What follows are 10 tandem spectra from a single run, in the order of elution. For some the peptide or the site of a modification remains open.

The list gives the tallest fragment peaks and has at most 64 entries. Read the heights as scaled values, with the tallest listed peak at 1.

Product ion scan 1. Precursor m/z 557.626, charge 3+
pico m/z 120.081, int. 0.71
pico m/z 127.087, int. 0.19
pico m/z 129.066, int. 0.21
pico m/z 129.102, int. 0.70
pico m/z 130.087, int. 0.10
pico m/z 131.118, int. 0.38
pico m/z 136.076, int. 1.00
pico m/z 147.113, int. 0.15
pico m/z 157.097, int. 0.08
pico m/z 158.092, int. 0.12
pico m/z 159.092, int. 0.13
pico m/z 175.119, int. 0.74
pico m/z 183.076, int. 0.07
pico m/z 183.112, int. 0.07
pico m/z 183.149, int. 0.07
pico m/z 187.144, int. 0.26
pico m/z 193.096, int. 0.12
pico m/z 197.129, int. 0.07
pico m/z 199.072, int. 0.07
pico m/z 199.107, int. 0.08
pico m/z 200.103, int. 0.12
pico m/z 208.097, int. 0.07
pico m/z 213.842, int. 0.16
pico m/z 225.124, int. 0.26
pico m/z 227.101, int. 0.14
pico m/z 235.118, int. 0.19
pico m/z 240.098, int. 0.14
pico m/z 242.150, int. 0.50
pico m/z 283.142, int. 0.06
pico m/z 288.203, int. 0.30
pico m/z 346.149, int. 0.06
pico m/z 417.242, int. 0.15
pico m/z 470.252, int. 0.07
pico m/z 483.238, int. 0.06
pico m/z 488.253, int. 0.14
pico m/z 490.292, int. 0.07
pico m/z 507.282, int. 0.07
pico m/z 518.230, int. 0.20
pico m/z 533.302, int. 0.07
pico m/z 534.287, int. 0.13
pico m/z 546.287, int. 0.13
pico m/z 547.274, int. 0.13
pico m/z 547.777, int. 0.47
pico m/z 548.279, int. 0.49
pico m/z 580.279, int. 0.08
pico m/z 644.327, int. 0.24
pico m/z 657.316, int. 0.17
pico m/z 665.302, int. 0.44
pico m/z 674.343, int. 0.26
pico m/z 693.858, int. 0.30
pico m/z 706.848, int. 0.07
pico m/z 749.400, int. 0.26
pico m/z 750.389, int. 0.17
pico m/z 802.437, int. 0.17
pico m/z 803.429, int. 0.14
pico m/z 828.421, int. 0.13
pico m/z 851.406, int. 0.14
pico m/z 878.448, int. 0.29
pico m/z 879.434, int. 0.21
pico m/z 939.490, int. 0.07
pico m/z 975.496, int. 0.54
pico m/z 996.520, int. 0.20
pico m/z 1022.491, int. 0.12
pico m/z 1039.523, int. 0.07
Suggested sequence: no confident match

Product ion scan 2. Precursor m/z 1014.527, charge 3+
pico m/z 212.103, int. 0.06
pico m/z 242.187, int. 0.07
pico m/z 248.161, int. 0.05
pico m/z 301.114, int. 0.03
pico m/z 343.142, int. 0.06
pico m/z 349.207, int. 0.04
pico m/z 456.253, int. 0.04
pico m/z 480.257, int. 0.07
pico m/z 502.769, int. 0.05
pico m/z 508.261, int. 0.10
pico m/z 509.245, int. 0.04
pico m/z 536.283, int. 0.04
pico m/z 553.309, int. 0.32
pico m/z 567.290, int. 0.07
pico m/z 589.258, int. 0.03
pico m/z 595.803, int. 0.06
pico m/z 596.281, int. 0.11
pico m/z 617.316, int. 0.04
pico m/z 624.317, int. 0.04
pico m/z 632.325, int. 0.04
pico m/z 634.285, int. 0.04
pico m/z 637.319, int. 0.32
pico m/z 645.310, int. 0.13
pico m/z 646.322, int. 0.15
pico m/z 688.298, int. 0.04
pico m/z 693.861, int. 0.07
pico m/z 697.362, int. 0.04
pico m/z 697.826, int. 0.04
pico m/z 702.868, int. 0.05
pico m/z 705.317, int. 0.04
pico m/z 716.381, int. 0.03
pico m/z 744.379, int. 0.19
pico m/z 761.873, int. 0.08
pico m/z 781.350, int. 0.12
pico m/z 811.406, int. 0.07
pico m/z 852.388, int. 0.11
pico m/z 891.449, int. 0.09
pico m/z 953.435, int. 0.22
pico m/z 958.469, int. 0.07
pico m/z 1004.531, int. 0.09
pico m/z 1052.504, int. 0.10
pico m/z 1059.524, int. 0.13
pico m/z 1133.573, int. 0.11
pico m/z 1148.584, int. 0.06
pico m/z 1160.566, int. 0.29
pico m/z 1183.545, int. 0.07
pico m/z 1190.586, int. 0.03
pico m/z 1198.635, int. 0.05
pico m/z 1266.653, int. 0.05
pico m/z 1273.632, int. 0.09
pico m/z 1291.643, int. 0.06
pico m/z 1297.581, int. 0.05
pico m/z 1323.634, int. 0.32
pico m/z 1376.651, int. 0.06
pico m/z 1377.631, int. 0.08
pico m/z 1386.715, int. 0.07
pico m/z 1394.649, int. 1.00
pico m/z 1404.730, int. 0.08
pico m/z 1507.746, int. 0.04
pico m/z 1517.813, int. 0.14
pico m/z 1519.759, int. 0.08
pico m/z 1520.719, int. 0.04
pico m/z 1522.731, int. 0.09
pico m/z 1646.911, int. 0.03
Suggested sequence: C[Carbamidomethyl]ALVVSAAFC[Carbamidomethyl]VLIGPYQWLKGSTIDDR via the M+2 peak (60%)
Fragment assignments:
mz,ion
1273.632,b12-H2O+
891.449,y8+
1004.531,y9+
1404.730,b13+
1386.715,b13-H2O+
1291.643,b12+
595.803,y10++
502.769,y9++

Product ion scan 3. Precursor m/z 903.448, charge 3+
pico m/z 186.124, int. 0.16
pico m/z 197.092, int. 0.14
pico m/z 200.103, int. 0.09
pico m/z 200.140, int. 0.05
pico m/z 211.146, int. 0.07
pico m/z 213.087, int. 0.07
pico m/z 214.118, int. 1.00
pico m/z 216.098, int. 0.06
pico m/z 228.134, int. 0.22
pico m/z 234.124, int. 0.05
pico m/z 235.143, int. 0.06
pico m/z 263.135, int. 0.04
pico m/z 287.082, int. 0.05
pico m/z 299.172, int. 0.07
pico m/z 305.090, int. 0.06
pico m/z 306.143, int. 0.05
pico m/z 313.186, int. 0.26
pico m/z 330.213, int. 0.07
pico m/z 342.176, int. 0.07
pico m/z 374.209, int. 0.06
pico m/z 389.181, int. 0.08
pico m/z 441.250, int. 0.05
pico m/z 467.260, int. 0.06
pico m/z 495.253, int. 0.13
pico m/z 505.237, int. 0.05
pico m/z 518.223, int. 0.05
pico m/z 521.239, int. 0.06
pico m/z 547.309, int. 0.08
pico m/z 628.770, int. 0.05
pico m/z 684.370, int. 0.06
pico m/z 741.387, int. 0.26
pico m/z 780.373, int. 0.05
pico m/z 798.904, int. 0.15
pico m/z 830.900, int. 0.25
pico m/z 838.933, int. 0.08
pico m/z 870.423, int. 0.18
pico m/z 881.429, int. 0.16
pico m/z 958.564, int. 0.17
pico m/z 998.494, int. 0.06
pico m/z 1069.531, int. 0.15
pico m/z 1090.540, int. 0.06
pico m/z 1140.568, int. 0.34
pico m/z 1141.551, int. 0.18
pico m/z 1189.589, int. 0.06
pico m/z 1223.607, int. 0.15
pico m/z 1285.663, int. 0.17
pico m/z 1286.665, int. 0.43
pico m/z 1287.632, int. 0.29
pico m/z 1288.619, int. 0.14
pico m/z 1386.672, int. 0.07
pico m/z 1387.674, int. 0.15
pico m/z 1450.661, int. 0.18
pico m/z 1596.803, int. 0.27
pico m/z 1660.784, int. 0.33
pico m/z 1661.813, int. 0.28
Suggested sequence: VNVQAQTGFTPLYM[Oxidation]AAQEGHSDVVK via the M+2 peak (98%)
Bonds covered: 13 of 24 | Residues the ladder does not order: V1-N2, A5-T7, G8-F9, P11-L12, Y13-M14, E18-G19, S21-K25
Fragment assignments:
mz,ion
214.118,b2+
1140.568,y11+
1660.784,y15+
1596.803,y15-CH4SO+
313.186,b3+
741.387,b7+
830.900,y15++
228.134,int(VQ)
1450.661,y13+
870.423,y8+
186.124,a2+
881.429,y16++
1387.674,y13-CH4SO+ isotope
1069.531,y10+
798.904,y15-CH4SO++
1223.607,y12-CH4SO+
197.092,b2-NH3+
495.253,b5-NH3+
200.103,int(QA)
547.309,y5+
211.146,int(PL)
342.176,int(NVQ)
1386.672,y13-CH4SO+
299.172,int(VQA)
521.239,int(PLYM[Oxidation])
684.370,y6+
374.209,int(PLY)
998.494,y9+
306.143,int(TGF)
200.140,int(VQ-CO)
441.250,b4+

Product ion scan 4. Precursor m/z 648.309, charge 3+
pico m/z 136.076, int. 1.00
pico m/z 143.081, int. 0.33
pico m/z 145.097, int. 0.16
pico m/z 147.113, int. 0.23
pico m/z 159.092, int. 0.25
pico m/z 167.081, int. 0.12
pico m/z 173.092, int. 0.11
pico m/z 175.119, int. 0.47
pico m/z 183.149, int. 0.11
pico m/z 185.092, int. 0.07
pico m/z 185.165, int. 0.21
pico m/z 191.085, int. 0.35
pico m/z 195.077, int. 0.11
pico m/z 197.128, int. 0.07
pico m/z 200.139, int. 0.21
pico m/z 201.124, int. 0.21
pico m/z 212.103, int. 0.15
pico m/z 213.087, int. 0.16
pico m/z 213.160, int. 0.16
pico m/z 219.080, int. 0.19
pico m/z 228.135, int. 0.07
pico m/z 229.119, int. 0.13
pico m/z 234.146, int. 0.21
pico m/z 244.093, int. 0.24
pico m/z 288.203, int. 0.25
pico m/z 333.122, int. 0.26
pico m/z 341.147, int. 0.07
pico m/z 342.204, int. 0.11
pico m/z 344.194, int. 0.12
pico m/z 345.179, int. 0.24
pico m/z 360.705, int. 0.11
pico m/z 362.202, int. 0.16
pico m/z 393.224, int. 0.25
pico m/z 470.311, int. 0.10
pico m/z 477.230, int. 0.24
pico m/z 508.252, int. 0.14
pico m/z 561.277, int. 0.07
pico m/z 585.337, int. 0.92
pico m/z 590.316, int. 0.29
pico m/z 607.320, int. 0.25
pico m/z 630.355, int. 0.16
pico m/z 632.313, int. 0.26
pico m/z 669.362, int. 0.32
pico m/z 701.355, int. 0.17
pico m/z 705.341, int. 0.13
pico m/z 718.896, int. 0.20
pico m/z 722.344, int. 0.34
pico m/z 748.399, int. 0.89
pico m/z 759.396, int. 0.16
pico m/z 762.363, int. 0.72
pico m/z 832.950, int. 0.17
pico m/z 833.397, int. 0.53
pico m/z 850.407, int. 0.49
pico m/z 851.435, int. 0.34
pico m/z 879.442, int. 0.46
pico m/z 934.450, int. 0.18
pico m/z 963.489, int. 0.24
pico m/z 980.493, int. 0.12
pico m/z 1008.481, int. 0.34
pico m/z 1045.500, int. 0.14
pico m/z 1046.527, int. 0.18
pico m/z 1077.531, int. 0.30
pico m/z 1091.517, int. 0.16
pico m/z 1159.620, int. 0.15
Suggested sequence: SRLIDYMETAGDIDQSK via the M+1 peak (90%)
Bonds covered: 13 of 16 | Residues the ladder does not order: S1-I4
Fragment assignments:
mz,ion
136.076,imm Y
585.337,b5+
748.399,b6+
762.363,y7+
833.397,y8+
879.442,b7+
1008.481,b8+
590.316,y5+
345.179,y3-NH3+
477.230,y4+
244.093,int(DQ)
147.113,y1+
201.124,int(ID-CO)
234.146,y2+
934.450,y9+
362.202,y3+
1091.517,b9-H2O+
705.341,y6+
229.119,int(ID)
980.493,a8+
344.194,y3-H2O+
342.204,int(LID)
173.092,y3-NH3++
470.311,b4+

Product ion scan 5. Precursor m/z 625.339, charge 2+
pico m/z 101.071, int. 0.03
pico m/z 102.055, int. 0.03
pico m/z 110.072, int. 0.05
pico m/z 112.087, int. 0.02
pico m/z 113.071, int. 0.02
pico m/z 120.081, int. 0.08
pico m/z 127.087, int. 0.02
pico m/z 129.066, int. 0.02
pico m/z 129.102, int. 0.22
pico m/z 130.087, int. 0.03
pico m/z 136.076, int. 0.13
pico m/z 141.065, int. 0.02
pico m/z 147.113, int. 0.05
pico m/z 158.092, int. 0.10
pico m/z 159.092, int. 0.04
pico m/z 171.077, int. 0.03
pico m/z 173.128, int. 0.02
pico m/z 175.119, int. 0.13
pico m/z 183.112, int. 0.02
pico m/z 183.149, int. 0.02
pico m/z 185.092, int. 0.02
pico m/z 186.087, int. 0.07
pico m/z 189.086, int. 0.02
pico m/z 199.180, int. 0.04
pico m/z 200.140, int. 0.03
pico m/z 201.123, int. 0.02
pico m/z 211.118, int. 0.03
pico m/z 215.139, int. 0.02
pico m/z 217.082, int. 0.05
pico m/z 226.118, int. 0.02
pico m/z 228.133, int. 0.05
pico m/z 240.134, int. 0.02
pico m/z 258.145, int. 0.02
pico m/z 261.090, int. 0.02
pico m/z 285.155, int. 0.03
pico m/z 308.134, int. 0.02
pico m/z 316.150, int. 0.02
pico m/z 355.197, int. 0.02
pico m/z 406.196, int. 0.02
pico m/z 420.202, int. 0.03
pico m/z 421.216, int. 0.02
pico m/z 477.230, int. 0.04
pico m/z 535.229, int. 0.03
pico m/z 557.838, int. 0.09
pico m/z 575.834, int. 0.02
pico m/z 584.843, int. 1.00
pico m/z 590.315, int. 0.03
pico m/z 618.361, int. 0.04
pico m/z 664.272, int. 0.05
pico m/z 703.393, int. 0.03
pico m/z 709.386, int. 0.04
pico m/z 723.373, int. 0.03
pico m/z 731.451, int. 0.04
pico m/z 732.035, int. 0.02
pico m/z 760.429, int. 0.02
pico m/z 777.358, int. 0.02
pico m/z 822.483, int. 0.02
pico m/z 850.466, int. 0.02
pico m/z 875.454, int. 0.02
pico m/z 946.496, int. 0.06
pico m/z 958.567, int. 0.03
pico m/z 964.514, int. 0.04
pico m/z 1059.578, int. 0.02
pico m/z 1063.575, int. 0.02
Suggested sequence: NAVNFLIADGSK via the M+1 peak (90%)
Bonds covered: 8 of 11 | Residues the ladder does not order: N1-A2, D9-S11
Fragment assignments:
mz,ion
129.102,y1-H2O+
158.092,a2+
120.081,imm F
186.087,b2+
946.496,y9-H2O+
147.113,y1+
964.514,y9+
477.230,y5+
130.087,y1-NH3+
285.155,b3+
590.315,y6+
703.393,y7+
406.196,y4+
850.466,y8+
1063.575,y10+

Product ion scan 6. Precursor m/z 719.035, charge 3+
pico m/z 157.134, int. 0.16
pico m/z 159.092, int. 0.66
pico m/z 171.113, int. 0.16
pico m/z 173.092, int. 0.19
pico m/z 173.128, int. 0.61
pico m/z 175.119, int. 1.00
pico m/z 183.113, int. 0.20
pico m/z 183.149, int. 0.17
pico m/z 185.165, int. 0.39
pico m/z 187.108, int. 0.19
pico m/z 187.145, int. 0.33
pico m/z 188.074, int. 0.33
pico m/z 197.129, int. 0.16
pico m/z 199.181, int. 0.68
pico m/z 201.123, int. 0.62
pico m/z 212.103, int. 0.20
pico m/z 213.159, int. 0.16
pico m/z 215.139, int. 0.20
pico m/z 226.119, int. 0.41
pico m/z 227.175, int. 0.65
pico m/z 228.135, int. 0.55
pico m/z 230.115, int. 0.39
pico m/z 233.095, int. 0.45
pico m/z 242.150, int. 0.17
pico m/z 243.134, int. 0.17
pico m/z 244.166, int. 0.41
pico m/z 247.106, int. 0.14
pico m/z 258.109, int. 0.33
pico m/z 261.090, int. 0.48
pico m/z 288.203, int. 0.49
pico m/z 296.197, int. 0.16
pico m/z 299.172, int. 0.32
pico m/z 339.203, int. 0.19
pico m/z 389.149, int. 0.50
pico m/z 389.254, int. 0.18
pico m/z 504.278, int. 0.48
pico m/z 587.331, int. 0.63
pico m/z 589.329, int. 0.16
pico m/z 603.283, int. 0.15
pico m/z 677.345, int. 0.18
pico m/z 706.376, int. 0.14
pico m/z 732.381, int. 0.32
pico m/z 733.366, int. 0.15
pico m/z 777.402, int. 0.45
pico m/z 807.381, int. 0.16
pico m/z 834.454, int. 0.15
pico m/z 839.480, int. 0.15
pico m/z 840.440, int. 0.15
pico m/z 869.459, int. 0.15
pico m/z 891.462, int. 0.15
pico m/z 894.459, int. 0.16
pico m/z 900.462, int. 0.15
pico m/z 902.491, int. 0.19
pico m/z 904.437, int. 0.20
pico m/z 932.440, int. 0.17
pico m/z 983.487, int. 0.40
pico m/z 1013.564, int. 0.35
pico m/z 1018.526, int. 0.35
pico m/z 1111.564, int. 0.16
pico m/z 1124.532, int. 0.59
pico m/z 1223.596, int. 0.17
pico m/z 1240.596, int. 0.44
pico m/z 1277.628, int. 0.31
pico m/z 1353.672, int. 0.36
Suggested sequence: MEQVISILEQNHLDDLTR via the M+1 peak (99%)
Bonds covered: 12 of 17 | Residues the ladder does not order: M1-E2, V4-I5, S6-I7, L13-D14, L16-T17
Fragment assignments:
mz,ion
175.119,y1+
389.149,b3+
261.090,b2+
504.278,y4+
233.095,a2+
777.402,y13++
1240.596,y10+
983.487,y8+
1353.672,y11+
732.381,y6+
389.254,y3+
677.345,y11++
1111.564,y9+
869.459,y7+

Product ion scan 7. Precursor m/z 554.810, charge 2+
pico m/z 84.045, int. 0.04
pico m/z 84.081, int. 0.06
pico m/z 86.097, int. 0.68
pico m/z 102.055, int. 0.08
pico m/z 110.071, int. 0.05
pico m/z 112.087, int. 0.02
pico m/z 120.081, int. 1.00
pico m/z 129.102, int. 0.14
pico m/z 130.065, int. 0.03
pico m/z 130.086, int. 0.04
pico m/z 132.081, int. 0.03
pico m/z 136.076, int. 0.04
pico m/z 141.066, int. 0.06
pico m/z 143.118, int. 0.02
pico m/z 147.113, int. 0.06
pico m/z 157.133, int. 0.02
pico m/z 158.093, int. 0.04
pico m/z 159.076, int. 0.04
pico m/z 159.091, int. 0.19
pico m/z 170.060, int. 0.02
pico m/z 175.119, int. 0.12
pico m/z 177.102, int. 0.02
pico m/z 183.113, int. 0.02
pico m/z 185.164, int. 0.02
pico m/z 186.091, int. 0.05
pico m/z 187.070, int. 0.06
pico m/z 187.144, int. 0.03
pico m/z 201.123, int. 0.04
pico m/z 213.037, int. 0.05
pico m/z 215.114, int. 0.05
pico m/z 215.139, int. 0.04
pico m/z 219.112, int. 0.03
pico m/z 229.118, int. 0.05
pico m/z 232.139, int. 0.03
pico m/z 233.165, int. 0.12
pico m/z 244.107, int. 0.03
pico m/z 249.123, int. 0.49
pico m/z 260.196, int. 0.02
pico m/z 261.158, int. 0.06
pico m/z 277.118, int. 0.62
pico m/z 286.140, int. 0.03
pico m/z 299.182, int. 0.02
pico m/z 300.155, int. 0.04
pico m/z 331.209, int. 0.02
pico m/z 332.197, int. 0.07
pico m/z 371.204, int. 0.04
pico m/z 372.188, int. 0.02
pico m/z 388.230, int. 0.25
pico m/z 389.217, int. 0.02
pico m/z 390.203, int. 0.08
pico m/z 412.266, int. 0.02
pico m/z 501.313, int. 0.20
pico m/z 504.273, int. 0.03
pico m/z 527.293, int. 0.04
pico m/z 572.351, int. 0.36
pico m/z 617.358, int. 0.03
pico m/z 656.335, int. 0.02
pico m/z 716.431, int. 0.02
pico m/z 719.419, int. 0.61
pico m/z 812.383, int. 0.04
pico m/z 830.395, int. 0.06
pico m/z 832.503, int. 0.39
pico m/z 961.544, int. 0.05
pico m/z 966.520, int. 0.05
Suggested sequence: FEIFALGVGR (99%)
Bonds covered: 9 of 9 | Peptide ends: one end was not made by the enzyme | Residues the ladder does not order: none
Fragment assignments:
mz,ion
120.081,imm F
86.097,imm L/I
277.118,b2+
719.419,y7+
249.123,a2+
832.503,y8+
572.351,y6+
388.230,y4+
501.313,y5+
175.119,y1+
233.165,int(IF-CO)
390.203,b3+
102.055,imm E
332.197,int(IFA)
261.158,int(IF)
961.544,y9+
215.114,y2-NH3+
84.045,imm E-H2O
158.093,y1-NH3+
371.204,y4-NH3+
232.139,y2+
219.112,int(FA)
389.217,int(FALG)
372.188,b3-H2O+
112.087,imm R-NH3
331.209,y3+

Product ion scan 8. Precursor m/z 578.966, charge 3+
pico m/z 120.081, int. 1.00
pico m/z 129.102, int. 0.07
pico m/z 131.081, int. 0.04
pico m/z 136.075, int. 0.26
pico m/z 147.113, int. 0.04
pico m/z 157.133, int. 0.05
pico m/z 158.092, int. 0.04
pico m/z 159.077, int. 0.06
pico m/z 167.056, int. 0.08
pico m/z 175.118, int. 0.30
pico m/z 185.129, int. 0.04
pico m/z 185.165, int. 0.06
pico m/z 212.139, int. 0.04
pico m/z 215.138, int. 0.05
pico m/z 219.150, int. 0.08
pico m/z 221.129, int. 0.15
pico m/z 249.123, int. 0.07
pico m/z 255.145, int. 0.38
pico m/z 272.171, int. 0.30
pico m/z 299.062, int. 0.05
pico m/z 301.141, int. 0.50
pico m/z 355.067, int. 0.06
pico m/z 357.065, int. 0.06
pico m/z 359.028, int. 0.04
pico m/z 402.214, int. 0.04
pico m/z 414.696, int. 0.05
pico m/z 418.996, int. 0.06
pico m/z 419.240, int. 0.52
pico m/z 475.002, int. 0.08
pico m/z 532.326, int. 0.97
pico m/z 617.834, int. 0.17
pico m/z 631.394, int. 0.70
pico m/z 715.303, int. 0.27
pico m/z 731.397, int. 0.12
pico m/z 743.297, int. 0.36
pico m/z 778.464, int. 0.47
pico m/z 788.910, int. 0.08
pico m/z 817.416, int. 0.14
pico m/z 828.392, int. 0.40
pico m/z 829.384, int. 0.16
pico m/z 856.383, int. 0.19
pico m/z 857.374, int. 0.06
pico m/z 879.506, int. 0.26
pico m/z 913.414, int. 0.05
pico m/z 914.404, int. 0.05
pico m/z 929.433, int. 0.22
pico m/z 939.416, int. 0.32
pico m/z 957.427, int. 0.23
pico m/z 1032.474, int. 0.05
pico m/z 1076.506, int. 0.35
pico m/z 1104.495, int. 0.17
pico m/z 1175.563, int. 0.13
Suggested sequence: no reliable match

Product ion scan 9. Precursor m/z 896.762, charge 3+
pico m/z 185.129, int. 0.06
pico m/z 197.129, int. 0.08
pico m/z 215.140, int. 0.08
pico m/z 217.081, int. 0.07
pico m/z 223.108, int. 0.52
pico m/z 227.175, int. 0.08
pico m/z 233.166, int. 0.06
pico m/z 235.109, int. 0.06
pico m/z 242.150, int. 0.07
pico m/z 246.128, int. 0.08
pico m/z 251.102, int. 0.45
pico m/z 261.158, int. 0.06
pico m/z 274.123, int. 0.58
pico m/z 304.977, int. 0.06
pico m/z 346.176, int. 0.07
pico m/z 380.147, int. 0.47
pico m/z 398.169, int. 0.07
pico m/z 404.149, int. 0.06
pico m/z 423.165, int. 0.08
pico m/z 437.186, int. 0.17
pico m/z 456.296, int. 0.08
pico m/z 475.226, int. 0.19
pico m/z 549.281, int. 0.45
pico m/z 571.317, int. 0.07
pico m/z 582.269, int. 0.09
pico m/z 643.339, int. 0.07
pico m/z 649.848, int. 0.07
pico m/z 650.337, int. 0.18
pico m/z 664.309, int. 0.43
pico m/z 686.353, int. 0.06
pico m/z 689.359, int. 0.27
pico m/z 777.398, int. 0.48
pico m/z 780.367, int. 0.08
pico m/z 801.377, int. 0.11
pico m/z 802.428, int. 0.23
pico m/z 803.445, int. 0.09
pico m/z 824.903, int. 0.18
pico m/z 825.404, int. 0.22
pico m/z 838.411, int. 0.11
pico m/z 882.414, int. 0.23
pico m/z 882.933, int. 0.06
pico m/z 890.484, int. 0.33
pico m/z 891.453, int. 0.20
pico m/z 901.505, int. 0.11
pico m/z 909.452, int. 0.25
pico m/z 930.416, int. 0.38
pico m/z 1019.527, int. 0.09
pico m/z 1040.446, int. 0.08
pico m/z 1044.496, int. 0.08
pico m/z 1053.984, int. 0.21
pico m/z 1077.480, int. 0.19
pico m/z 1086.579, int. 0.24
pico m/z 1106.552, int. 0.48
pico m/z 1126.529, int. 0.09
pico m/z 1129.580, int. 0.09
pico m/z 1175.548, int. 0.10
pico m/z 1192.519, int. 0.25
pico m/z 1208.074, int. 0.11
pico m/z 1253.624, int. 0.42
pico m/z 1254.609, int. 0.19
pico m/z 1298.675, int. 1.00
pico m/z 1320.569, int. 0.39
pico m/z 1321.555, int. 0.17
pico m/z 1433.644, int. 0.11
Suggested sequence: TRVVDDDEFDQLFSEILDTC[Carbamidomethyl]IR via the M+2 peak (98%)
Bonds covered: 15 of 21 | Residues the ladder does not order: T1-V4, T19-R22
Fragment assignments:
mz,ion
1106.552,y9+
777.398,y6+
549.281,y4+
664.309,y5+
1253.624,y10+
1320.569,b11+
930.416,b8+
890.484,y7+
1192.519,b10+
1077.480,b9+
801.377,b7+
1433.644,b12+
1019.527,y8+
456.296,b4+
571.317,b5+
686.353,b6+

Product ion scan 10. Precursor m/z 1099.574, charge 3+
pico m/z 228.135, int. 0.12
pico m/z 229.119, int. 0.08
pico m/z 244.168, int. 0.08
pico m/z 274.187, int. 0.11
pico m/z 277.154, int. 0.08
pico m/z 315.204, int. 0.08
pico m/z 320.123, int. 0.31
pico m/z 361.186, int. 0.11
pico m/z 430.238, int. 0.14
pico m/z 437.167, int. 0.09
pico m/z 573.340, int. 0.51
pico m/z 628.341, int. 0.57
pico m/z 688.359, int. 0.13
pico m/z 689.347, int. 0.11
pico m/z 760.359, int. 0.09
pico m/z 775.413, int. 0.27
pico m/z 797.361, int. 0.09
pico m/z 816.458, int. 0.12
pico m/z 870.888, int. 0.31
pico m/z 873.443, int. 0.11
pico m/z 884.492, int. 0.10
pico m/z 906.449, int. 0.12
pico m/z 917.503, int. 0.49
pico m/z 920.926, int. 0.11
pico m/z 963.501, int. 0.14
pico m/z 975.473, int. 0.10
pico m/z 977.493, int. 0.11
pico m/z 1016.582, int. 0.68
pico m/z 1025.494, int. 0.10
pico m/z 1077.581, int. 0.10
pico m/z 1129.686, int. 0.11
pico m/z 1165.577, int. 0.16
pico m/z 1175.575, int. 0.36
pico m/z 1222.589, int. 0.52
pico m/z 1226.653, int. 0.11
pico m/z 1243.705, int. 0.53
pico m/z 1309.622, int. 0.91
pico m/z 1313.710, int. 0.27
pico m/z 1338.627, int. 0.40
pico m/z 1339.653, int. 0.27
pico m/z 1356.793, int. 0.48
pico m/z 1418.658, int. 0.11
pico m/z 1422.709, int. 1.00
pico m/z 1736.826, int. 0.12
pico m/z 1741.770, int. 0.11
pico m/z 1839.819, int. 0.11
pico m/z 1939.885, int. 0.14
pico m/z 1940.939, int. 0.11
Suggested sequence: DGFISAAERDIYTGDEVVINIVTKDGIEVR via the M+2 peak (90%)
Bonds covered: 13 of 29 | Residues the ladder does not order: D1-F3, I4-I11, T13-E16, N20-I21, G26-E28, V29-R30
Fragment assignments:
mz,ion
1016.582,y9+
1243.705,y11+
573.340,y5+
917.503,y8+
1356.793,y12+
1338.627,b12+
1175.575,b11+
320.123,b3+
870.888,b16++
688.359,y6+
228.135,int(IN)
816.458,y7+
1226.653,y11-NH3+
1839.819,b17+
274.187,y2+
437.167,int(YTGD)
797.361,b15-H2O++
229.119,int(DI)
277.154,int(IY)

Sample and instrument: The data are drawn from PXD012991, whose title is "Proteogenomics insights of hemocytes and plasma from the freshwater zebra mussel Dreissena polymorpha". organism=Dreissena polymorpha. Proteogenomic study of zebra mussel hemolymph combining RNA-seq-derived protein databases with shotgun proteomics to discover immune proteins in hemocytes and plasma. Four hemolymph-derived protein samples were analysed. The protease used was trypsin. MS used: Q Exactive.